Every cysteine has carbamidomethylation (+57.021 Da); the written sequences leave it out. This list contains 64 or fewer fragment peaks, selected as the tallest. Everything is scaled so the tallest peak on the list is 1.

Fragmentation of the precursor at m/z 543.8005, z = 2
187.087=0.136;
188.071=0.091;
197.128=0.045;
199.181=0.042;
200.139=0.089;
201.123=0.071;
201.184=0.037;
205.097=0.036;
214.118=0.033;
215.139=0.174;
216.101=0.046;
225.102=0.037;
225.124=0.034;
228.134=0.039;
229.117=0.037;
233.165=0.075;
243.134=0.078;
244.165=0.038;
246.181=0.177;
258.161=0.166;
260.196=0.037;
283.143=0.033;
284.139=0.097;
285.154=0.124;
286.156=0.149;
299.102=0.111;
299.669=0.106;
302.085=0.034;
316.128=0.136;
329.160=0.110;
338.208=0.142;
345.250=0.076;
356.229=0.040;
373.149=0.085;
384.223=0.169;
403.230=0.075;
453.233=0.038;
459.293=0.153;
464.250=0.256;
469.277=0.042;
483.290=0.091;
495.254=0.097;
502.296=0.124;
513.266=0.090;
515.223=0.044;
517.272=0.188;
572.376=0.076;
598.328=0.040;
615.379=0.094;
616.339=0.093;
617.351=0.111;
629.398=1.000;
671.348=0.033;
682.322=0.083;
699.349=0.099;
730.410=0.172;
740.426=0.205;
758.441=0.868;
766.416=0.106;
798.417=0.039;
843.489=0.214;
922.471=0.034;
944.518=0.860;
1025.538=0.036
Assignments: 246.181 (y2+) | 345.250 (y3+) | 459.293 (y4+) | 572.376 (y5+) | 629.398 (y6+) | 758.441 (y7+) | 944.518 (y8+) | 329.160 (b2+) | 515.223 (b4+) | 740.426 (y7-H2O+) | 464.250 (y8-NH3++) | 922.471 (b8-H2O+) | 200.139 (int(LN-CO)) | 214.118 (int(NV)) | 228.134 (int(LN)) | 285.154 (int(GLN)) | 316.128 (int(WE)) | 373.149 (int(WEG)) | 384.223 (int(GLNV))
Likeliest peptide: [+43.0058]-VWEGLNVVK (confidence 99%)
Modifications: carbamylation on the N-terminus
Monoisotopic mass: 1085.5869 Da
Precursor mass error: -0.5 ppm
Cleavages seen: 7 of 8
Residues the ladder does not order: V8-K9

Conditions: Sample: Homo sapiens. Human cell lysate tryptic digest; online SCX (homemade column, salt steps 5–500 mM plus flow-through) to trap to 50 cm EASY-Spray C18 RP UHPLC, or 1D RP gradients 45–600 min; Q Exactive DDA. Peptide fragmentation: HCD.